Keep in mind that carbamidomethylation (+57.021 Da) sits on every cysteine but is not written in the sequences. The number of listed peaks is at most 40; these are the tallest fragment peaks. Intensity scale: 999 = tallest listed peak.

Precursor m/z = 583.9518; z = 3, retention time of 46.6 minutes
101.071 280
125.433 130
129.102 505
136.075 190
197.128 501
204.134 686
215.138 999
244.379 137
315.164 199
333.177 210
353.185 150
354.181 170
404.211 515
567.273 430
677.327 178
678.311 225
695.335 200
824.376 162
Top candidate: ELQK(+114.04)ANQEQYAEGK (fairly confident)
Mods: a diglycine remnant of ubiquitin on K4 | Matched intensity: 84% | Cleavages seen: 6 of 13 | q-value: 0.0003 | From protein: Mortality factor 4-like protein 1 (MORF4L1, Q9UBU8) | Residues: 114-127 | Species: Homo sapiens | Neutral mass: 1748.834 Da
Ions assigned:
215.138 a2
204.134 y2
404.211 y4
129.102 y1-18
567.273 y5
101.071 immonium Q
678.311 y6-17
333.177 y3
695.335 y6
315.164 y3-18
136.075 immonium Y
677.327 y6-18
824.376 y7
353.185 b3-18

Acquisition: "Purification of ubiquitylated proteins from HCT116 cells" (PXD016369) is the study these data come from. Material from Homo sapiens was analysed. Sample conditions: strain: HCT116; material: cells; health: colon carcinoma; treatment: untreated; dose: 0 M; time: 0 min; extract: di-Gly peptide enrichment of TUBE-captured ubiquitylated proteins. Digestion of the proteins employed trypsin. Instrument: Q Exactive.